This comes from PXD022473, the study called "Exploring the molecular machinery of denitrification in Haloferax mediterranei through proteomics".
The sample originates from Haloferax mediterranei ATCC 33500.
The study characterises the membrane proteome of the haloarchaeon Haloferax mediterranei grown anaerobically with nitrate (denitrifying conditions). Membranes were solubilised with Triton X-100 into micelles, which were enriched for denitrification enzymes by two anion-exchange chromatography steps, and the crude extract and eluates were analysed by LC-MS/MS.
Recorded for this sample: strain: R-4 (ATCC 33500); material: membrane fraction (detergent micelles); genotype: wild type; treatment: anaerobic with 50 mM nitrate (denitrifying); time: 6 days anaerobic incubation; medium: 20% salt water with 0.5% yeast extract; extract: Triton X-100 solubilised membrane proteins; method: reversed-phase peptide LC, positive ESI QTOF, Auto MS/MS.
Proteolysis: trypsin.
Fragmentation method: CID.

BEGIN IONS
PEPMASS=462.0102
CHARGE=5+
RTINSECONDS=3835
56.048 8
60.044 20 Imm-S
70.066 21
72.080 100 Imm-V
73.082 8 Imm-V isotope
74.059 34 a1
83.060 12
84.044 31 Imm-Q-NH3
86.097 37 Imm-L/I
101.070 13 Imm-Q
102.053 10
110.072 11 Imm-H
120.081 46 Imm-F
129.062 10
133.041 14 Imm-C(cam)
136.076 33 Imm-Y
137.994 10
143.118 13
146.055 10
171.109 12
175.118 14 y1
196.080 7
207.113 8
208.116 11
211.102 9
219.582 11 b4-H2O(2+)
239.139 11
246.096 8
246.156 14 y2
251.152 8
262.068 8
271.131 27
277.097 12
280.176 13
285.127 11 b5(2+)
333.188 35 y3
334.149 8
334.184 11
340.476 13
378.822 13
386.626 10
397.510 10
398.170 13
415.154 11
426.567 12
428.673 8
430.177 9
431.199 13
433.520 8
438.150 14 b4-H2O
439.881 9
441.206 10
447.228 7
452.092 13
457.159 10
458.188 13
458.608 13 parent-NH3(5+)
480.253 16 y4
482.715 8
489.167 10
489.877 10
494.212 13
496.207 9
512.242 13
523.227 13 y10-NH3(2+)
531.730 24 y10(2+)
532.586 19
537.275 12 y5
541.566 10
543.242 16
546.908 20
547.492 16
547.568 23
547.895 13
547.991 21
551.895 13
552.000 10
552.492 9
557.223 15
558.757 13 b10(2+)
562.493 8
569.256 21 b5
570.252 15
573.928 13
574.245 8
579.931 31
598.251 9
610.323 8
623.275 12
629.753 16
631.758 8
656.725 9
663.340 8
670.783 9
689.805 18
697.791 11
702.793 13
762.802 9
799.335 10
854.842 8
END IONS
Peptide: TC[Carbamidomethyl]HGIVAYDVQTGTVEGFSAR with a calcium ion in place of two protons (+37.947 Da); the site is not settled
Posterior probability: 40%